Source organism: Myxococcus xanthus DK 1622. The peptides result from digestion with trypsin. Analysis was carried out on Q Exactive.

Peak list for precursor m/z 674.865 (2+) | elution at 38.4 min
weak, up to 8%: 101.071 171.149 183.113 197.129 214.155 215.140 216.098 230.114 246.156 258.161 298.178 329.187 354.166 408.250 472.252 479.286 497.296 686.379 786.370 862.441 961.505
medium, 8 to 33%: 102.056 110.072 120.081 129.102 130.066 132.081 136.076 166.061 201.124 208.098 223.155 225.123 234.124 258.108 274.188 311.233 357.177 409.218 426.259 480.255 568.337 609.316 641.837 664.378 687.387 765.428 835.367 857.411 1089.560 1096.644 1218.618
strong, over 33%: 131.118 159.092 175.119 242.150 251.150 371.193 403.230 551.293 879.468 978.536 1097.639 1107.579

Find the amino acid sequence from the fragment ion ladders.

The precursor appears at m/z 674.865 with charge 2+; its neutral mass is 1347.715 Da.

Here is the y series, read from the C-terminus and starting from water plus a proton (19.018):
y1 175.119: +156.101 = R
y3 409.218: +234.099 = possibly A + Y, or F + S, or H + P
y4 480.255: +71.037 = A
y5 551.293: +71.038 = A
y6 664.378: +113.085 = L/I
y7 765.428: +101.050 = T
y8 879.468: +114.040 = N
y9 978.536: +99.068 = V
y10 1107.579: +129.043 = E
Delta mass, final y ion to intact peptide (MH+): 241.14 = possibly L/I + Q

Reading the b ions from the N-terminus, with a proton (1.007) as the start:
b2 242.150: +241.143 = possibly L/I + Q
b3 371.193: +129.043 = E

Combined: <gap 241.143>EVNTLAA<gap 234.099>R. These steps give only the mass of each gap. L = Leu or Ile.

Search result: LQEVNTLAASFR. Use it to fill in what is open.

241.143: LQ, 241.143 by calculation
234.099: SF, 234.100 by calculation
Calculated mass 1347.715 Da; observed 1347.715 Da.

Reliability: 0.99
Fragment ions: 175.119 = y1 | 409.218 = y3 | 480.255 = y4 | 551.293 = y5 | 664.378 = y6 | 765.428 = y7 | 879.468 = y8 | 978.536 = y9 | 1107.579 = y10 | 242.150 = b2 | 371.193 = b3 | 862.441 = y8-NH3 | 961.505 = y9-NH3 | 1089.560 = y10-H2O | 1218.618 = y11-NH3 | 609.316 = y11-H2O++ | 225.123 = b2-NH3 | 354.166 = b3-NH3 | 214.155 = a2 | 197.129 = int(TL-H2O) | 215.140 = int(TL) | 216.098 = int(NT) | 230.114 = int(AAS) | 258.108 = int(QE) | 357.177 = int(QEV) | 101.071 = imm(Q) | 102.056 = imm(E) | 120.081 = imm(F)